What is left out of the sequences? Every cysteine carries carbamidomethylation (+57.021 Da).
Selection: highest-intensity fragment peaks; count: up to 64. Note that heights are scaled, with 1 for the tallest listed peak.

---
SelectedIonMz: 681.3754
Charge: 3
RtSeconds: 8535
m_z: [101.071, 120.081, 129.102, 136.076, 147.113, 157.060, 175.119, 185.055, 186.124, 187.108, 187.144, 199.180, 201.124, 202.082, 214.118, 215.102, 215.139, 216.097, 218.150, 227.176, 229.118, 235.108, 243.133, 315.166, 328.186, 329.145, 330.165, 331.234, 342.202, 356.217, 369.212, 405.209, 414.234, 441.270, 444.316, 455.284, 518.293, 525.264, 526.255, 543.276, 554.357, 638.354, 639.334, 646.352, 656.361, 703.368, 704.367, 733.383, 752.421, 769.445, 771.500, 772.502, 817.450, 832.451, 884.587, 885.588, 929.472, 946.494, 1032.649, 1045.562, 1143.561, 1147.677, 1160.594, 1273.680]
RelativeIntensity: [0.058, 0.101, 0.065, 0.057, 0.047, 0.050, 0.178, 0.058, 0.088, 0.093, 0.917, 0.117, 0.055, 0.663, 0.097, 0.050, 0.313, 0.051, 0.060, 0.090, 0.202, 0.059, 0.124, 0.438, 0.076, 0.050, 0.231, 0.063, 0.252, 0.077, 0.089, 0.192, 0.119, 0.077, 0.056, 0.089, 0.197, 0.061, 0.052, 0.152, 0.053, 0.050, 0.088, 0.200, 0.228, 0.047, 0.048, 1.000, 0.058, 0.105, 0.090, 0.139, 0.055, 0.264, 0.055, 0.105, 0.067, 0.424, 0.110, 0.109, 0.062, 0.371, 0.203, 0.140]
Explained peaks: 175.119: y1 +R, 405.209: y3 +TE, 518.293: y4 +L, 646.352: y5 +Q, 733.383: y6 +S, 832.451: y7 +V, 946.494: y8 +N, 1045.562: y9 +V, 1160.594: y10 +D, 1273.680: y11 +L, 202.082: b2 +SN, 315.166: b3 +L, 414.234: b4 +V, 543.276: b5 +E, 656.361: b6 +I, 769.445: b7 +I, 929.472: y8-17, 1143.561: y10-17, 185.055: b2-17, 525.264: b5-18, 526.255: b5-17, 638.354: b6-18, 639.334: b6-17, 752.421: b7-17, 186.124: VN-28 internal, 187.108: VS internal, 199.180: II-28 internal, 201.124: VE-28 internal, 214.118: VN internal, 215.102: DV internal, 216.097: SQ internal, 227.176: II internal, 229.118: VE internal, 243.133: EI internal, 328.186: LDV internal, 329.145: DVN internal, 342.202: LVE internal, 356.217: EII internal, 441.270: ILDV internal, 455.284: LVEI internal, 101.071: immonium Q
Best hit: SNLVEIILDVNVSQLTER (99%)
Elemental formula: C88H152N24O31; Monoisotopic mass: 2041.1055 Da; Explained intensity: 68%; Bonds covered: 15 of 17; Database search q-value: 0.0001; Observed mass: 2041.104 Da
Probably mixed in: TLDFIDVLLLAK/2 at m/z 680.91, with 147.113: y1, 215.139: b2, 218.150: y2, 330.165: b3, 331.234: y3, 444.316: y4, 771.500: y7

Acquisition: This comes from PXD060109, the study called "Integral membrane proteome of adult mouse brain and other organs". This one is from Mus musculus. Proteins were digested with trypsin.